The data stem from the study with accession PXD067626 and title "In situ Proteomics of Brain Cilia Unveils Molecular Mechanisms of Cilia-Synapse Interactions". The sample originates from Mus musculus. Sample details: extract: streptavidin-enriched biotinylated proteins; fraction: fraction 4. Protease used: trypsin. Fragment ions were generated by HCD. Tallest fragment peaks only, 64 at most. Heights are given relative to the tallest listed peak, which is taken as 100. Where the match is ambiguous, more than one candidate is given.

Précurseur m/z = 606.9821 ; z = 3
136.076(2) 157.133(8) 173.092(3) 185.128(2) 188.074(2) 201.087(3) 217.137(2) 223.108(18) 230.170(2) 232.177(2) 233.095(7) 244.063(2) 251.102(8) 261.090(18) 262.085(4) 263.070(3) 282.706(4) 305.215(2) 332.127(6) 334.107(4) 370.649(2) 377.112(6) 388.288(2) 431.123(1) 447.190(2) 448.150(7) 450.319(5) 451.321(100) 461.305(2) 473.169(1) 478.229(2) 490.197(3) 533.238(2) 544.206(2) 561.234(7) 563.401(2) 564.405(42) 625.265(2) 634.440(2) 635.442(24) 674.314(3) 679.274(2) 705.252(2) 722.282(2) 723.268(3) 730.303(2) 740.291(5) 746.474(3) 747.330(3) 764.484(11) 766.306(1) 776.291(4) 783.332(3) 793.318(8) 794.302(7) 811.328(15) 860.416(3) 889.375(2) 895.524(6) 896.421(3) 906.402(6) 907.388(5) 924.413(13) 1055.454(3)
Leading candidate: SYLNM[Oxidation]DAIMEAIK[TMTpro] (99%)
Mods: oxidation on M5 and a TMTpro tag on K13 | Chemical formula: C73[13C]7H132N16[15N]2O25S2 | Theoretical neutral mass: 1817.9228 Da | Error: +0.9 ppm | Protein: Propionyl-CoA carboxylase alpha chain, mitochondrial (Pcca, Q91ZA3) | Position in protein: 116-128 | Measured neutral mass: 1817.924 Da | Order not fixed by the main ion series: S1-Y2, L3-N4
Interpreted peaks: 136.076 -> imm(Y), 157.133 -> internal AI-CO, 173.092 -> internal EA-CO, 185.128 -> internal AI, 201.087 -> internal EA, 223.108 -> a2, 233.095 -> b2-H2O, 251.102 -> b2, 261.090 -> internal ME, 262.085 -> internal NM[Oxidation], 263.070 -> internal M[Oxidation]D, 282.706 -> y2++, 305.215 -> cleaved tag, 332.127 -> internal MEA, 334.107 -> internal M[Oxidation]DA, 377.112 -> internal NM[Oxidation]D, 447.190 -> internal M[Oxidation]DAI, 448.150 -> internal NM[Oxidation]DA, 451.321 -> y1, 478.229 -> b4, 490.197 -> internal LNM[Oxidation]D, 564.405 -> y2, 625.265 -> b5, 635.442 -> y3, 722.282 -> b6-H2O, 723.268 -> b6-NH3, 740.291 -> b6, 746.474 -> y4-H2O, 747.330 -> b7-CH4SO, 764.484 -> y4, 783.332 -> a7, 793.318 -> b7-H2O, 794.302 -> b7-NH3, 811.328 -> b7, 860.416 -> b8-CH4SO, 895.524 -> y5, 896.421 -> a8, 906.402 -> b8-H2O, 907.388 -> b8-NH3, 924.413 -> b8, 1055.454 -> b9